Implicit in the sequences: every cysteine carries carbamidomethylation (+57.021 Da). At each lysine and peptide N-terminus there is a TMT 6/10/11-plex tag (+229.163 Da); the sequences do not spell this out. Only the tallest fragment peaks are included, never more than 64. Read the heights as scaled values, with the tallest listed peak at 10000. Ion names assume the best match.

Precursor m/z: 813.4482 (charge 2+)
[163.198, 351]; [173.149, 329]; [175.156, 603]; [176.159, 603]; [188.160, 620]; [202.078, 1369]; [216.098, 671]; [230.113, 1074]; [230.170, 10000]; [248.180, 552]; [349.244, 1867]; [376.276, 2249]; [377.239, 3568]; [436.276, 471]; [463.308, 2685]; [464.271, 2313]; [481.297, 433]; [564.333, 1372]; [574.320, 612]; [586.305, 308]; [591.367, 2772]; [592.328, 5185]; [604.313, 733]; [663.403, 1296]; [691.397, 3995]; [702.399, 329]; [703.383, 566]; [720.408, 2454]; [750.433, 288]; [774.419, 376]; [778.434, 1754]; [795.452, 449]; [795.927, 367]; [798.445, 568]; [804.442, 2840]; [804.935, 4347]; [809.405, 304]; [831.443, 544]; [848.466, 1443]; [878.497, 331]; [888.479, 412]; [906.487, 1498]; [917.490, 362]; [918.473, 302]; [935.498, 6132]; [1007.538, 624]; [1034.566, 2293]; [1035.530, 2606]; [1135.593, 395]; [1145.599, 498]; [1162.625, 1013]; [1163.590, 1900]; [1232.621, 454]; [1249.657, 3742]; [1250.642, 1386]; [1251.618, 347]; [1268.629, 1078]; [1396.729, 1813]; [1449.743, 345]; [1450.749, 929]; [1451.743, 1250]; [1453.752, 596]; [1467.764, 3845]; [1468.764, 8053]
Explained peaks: y1 at 376.276; y2 at 463.308; y3 at 591.367; y4 at 720.408; y5 at 848.466; y6 at 935.498; y7 at 1034.566; y8 at 1162.625; y9 at 1249.657; b1 at 377.239; b2 at 464.271; b3 at 592.328; b4 at 691.397; b5 at 778.434; b6 at 906.487; b7 at 1035.530; b8 at 1163.590; y4-H2O at 702.399; y4-NH3 at 703.383; y5-NH3 at 831.443; y6-H2O at 917.490; y6-NH3 at 918.473; b3-H2O at 574.320; b6-H2O at 888.479; b9-H2O at 1232.621; a1 at 349.244; a2 at 436.276; a3 at 564.333; a4 at 663.403; a5 at 750.433; a6 at 878.497; a7 at 1007.538; a8 at 1135.593; prec-H2O 2+ at 804.442; prec-NH3 2+ at 804.935; internal-SQ at 216.098; tag ion at 230.170
Suggested sequence: FSQVSQEQSK
Match probability: 0.99
Chemical formula: C65[13C]8H118N16[15N]2O23 | Monoisotopic mass: 1624.8826 Da | Precursor mass error: -0.5 ppm | Explained intensity: 72% | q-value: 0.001 | Measured neutral mass: 1624.882 Da

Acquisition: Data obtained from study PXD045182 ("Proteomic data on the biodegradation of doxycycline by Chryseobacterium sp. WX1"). Derived from Chryseobacterium sp. P567. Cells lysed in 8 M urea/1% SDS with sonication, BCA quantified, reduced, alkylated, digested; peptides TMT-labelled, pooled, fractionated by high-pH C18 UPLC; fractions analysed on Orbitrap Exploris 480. Sample details: strain: WX1; material: cells; time: 24 h; medium: doxycycline degradation medium. Peptides were produced with trypsin as the protease. For these measurements the instrument was Orbitrap Exploris 480 and fragmentation was done by HCD.